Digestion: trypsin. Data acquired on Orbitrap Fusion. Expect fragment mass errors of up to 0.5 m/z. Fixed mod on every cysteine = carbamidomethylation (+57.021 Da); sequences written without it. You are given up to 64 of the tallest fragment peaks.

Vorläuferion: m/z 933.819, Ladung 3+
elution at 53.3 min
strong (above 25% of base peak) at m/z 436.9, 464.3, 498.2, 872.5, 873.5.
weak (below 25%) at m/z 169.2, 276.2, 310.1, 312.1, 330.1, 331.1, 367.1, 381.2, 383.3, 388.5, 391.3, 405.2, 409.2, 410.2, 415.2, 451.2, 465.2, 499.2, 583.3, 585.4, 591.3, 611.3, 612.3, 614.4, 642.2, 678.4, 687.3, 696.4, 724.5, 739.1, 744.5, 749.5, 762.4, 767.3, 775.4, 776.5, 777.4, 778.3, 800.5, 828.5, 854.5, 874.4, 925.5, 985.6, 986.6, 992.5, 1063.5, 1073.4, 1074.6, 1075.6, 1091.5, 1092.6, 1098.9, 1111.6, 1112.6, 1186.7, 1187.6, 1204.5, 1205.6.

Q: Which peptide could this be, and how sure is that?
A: FQEWWGTGVLPVDADLLPPTIPGYK (confidence 99%)

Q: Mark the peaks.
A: 872.5 y8+, 873.5 y8+ M+1, 464.3 y4+, 436.9 y8++, 985.6 y9+, 775.4 y7+, 1204.5 b10+, 465.2 y4+ M+1, 1186.7 b10-H2O+, 777.4 b5+, 1091.5 b9+, 405.2 b3+, 992.5 b8+, 776.5 y7+ M+1, 986.6 y9+ M+1, 591.3 b4+, 854.5 y8-H2O+, 276.2 b2+, 1205.6 b10+ M+1, 678.4 y6+, 1092.6 b9+ M+1, 778.3 b5+ M+1

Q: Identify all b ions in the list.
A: b2, b3, b4, b5, b8, b9 and b10.

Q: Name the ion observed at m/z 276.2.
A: What appears at m/z 276.2 is b2+, namely the first 2 residues (FQ), charge 1+.

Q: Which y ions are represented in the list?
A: y4, y6, y7, y8 and y9.